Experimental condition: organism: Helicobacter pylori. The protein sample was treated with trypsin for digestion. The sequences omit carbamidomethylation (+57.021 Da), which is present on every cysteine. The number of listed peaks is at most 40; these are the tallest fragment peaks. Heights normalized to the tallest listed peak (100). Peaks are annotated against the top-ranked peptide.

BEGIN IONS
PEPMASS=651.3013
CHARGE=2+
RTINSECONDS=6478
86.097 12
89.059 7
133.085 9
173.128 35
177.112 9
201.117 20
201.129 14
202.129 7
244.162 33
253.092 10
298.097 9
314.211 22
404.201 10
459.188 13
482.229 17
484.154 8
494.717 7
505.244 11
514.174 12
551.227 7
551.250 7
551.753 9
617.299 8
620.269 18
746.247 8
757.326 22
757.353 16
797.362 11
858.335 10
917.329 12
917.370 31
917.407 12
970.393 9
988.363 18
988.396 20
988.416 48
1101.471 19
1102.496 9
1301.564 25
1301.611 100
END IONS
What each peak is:
m/z 244.16: y2 +PK
m/z 404.20: y3 +C
m/z 505.24: y4 +T
m/z 620.27: y5 +D
m/z 757.33: y6 +H
m/z 917.37: y7 +C
m/z 459.19: y7++
m/z 988.40: y8 +A
m/z 1101.47: y9 +I
m/z 551.25: y9++
m/z 314.21: b3 +SLI
m/z 797.36: b7
m/z 970.39: y8-H2O
m/z 173.13: a2
m/z 253.09: internal HD
m/z 298.10: internal CH
m/z 514.17: internal CHDT
m/z 86.10: Imm-L/I
m/z 551.75: y9++ 13C
Possible peptides:
  SLIACHDTCPK (99%)
Modifications: only the fixed ones
Formula: C53H88N16O18S2
Calculated monoisotopic mass: 1300.5904 Da
Error: -1.8 ppm
Cleavages seen: 8 of 10
From protein: Fumarate reductase iron-sulfur subunit (frdB, O06914)
Residues: 213-223
Taxon: Helicobacter pylori
Cleavage: one end was not made by the enzyme
Stretches of unproven order: S1-L2, P10-K11